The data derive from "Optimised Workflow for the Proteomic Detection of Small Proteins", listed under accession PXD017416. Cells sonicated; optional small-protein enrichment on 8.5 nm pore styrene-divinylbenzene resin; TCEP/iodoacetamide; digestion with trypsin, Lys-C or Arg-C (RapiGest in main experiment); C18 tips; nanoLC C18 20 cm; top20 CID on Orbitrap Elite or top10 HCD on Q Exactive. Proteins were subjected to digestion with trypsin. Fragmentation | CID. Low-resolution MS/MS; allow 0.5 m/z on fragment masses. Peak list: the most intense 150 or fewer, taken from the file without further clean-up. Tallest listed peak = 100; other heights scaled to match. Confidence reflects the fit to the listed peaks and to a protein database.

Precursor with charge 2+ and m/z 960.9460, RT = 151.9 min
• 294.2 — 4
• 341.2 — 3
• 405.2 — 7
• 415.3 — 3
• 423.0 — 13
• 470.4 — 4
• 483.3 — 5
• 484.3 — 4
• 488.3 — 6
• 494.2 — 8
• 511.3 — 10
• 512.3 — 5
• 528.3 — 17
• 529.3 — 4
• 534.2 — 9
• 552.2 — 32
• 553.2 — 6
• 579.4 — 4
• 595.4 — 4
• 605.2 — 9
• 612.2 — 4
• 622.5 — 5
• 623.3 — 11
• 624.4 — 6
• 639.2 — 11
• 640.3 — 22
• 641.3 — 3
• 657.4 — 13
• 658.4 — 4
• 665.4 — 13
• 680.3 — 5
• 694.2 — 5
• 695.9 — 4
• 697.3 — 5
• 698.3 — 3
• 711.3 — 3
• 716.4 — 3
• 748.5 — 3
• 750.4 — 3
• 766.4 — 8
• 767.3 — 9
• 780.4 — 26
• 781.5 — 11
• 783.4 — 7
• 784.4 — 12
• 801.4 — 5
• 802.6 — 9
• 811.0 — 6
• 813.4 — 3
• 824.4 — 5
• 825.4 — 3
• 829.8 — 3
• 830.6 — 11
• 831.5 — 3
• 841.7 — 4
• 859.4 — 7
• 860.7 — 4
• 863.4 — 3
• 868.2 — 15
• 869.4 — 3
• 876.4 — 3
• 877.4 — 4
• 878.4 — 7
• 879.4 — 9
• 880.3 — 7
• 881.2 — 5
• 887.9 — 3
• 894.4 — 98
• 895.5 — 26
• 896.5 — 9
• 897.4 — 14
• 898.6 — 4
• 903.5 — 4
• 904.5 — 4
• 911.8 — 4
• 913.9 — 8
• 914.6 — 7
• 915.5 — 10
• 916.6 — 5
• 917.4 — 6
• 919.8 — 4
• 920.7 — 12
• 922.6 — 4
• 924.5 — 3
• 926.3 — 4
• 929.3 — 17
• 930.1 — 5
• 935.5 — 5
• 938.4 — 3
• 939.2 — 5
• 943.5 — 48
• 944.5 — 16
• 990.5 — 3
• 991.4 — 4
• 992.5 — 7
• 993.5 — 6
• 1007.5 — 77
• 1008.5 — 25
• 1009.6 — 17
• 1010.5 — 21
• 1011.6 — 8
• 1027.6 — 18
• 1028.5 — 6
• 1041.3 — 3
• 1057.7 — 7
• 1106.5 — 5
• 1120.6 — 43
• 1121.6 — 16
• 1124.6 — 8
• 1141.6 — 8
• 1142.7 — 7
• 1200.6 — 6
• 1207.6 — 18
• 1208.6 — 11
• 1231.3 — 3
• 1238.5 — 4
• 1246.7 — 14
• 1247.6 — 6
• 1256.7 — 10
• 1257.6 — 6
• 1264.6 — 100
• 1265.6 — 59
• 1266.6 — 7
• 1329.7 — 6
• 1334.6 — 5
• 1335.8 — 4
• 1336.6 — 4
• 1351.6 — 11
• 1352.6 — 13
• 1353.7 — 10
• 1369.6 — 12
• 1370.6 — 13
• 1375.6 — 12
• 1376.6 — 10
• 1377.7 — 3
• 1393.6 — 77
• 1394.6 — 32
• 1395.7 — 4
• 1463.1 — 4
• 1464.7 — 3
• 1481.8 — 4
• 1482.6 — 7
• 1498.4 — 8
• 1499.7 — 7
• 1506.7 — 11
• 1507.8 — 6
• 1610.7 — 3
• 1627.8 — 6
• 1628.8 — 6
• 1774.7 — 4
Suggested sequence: ADNNLEGSLLNDIEEM[+15.9949]K
ID confidence: very high
Could also be: none found
Modified residues: oxidation on M16
Elemental formula: C78H129N21O33S
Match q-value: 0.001
Peptide ends: one end was not made by the enzyme
Order not fixed by the main ion series: A1-D2
Annotation: y2 = 294.2, y3-H2O = 405.2, b4 = 415.3, b5-NH3 = 511.3, b5 = 528.3, b5 isotope = 529.3, y4-H2O = 534.2, y4 = 552.2, y4 isotope = 553.2, b6-H2O = 639.2, b6-NH3 = 640.3, b6-NH3 isotope = 641.3, b6 = 657.4, b6 isotope = 658.4, y5 = 665.4, y6 = 780.4, y6 isotope = 781.5, b8-NH3 = 784.4, b8 = 801.4, y15++ = 868.2, y7-H2O = 876.4, y7-NH3 = 877.4, y7 = 894.4, y7 isotope = 895.5, b9-NH3 = 897.4, b9-NH3 isotope = 898.6, y8-NH3 = 990.5, y8 = 1007.5, y8 isotope = 1008.5, b10-NH3 = 1010.5, b10-NH3 isotope = 1011.6, b10 = 1027.6, b10 isotope = 1028.5, y9 = 1120.6, y9 isotope = 1121.6, b11-NH3 = 1124.6, b11 = 1141.6, b11 isotope = 1142.7, y10 = 1207.6, y10 isotope = 1208.6, b12-H2O = 1238.5, y11-H2O = 1246.7, b12 = 1256.7, b12 isotope = 1257.6, y11 = 1264.6, y11 isotope = 1265.6, b13-H2O = 1351.6, b13-NH3 = 1352.6, b13-NH3 isotope = 1353.7, b13 = 1369.6, y12-H2O = 1375.6, y12 = 1393.6, y12 isotope = 1394.6, y13 = 1506.7, y13 isotope = 1507.8, b15-NH3 = 1610.7, b15 = 1627.8, b15 isotope = 1628.8, b16 = 1774.7